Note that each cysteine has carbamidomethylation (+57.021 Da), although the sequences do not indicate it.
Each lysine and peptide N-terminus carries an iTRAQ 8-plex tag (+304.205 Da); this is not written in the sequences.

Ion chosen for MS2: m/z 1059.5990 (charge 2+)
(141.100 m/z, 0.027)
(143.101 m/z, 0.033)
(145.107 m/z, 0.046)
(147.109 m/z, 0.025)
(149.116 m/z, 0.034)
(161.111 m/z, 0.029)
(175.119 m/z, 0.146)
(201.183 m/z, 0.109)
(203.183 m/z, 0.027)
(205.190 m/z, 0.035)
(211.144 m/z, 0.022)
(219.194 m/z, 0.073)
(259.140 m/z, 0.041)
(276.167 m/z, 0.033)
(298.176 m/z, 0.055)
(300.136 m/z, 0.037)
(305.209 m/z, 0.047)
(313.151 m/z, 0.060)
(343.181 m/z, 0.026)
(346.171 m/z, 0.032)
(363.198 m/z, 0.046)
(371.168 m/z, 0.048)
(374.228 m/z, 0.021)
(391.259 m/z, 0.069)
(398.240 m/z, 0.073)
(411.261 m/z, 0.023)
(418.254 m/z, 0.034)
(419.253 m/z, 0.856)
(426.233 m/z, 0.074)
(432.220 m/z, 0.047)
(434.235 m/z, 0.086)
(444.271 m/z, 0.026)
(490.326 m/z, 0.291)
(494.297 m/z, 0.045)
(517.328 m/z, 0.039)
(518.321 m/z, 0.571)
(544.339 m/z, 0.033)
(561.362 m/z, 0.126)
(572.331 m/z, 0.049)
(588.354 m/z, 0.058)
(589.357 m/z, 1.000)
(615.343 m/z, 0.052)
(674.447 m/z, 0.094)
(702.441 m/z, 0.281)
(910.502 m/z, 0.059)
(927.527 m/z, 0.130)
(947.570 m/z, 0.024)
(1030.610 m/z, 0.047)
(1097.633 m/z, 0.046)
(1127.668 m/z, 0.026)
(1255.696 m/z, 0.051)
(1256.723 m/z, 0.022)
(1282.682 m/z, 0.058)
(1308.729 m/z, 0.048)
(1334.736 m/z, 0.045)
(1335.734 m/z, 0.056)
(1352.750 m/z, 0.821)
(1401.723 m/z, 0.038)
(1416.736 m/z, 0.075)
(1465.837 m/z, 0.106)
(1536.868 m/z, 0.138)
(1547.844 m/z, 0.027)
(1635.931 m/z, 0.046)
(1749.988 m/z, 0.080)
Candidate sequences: {"NVAIPGTGIPLSLM(+15.99)ASTR": "99%"}
Modifications: oxidation on M14
Formula: C85[13C]7H160N25[15N]O28S
Intensity explained: 79%
Bonds covered: 9 of 17
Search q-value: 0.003
Protein's organism: Phaeodactylum tricornutum
Measured neutral mass: 2117.183 Da
Residues the ladder does not order: P5-I9, P10-M14
Fragment assignments:
(141.100 m/z, 0.027) ?
(143.101 m/z, 0.033) ?
(145.107 m/z, 0.046) ?
(147.109 m/z, 0.025) ?
(149.116 m/z, 0.034) ?
(161.111 m/z, 0.029) ?
(175.119 m/z, 0.146) y1
(201.183 m/z, 0.109) ?
(203.183 m/z, 0.027) ?
(205.190 m/z, 0.035) ?
(211.144 m/z, 0.022) int(IP)
(219.194 m/z, 0.073) ?
(259.140 m/z, 0.041) y2-17
(276.167 m/z, 0.033) y2
(298.176 m/z, 0.055) int(PLS)
(300.136 m/z, 0.037) ?
(305.209 m/z, 0.047) tag ion
(313.151 m/z, 0.060) int(PGTG)
(343.181 m/z, 0.026) ?
(346.171 m/z, 0.032) y3-17
(363.198 m/z, 0.046) y3
(371.168 m/z, 0.048) ?
(374.228 m/z, 0.021) ?
(391.259 m/z, 0.069) a1
(398.240 m/z, 0.073) ?
(411.261 m/z, 0.023) int(IPLS)
(418.254 m/z, 0.034) ?
(419.253 m/z, 0.856) b1
(426.233 m/z, 0.074) int(PGTGI)
(432.220 m/z, 0.047) ?
(434.235 m/z, 0.086) y4
(444.271 m/z, 0.026) ?
(490.326 m/z, 0.291) a2
(494.297 m/z, 0.045) ?
(517.328 m/z, 0.039) ?
(518.321 m/z, 0.571) b2
(544.339 m/z, 0.033) ?
(561.362 m/z, 0.126) a3
(572.331 m/z, 0.049) b3-17
(588.354 m/z, 0.058) ?
(589.357 m/z, 1.000) b3
(615.343 m/z, 0.052) ?
(674.447 m/z, 0.094) a4
(702.441 m/z, 0.281) b4
(910.502 m/z, 0.059) ?
(927.527 m/z, 0.130) y9-64
(947.570 m/z, 0.024) ?
(1030.610 m/z, 0.047) ?
(1097.633 m/z, 0.046) y11-64
(1127.668 m/z, 0.026) b9
(1255.696 m/z, 0.051) y13-64
(1256.723 m/z, 0.022) ?
(1282.682 m/z, 0.058) ?
(1308.729 m/z, 0.048) ?
(1334.736 m/z, 0.045) ?
(1335.734 m/z, 0.056) ?
(1352.750 m/z, 0.821) y14-64
(1401.723 m/z, 0.038) ?
(1416.736 m/z, 0.075) y14
(1465.837 m/z, 0.106) y15-64
(1536.868 m/z, 0.138) y16-64
(1547.844 m/z, 0.027) ?
(1635.931 m/z, 0.046) y17-64
(1749.988 m/z, 0.080) ?

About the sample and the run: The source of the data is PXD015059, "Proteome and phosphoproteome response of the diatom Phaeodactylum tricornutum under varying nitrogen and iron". Sampled organism(s): Phaeodactylum tricornutum. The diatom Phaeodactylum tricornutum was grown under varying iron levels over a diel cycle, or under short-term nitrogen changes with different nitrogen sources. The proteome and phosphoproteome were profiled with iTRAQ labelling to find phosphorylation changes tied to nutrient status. Recorded for this sample: material: cells. Enzyme: trypsin. Spectra were acquired on LTQ Orbitrap Velos.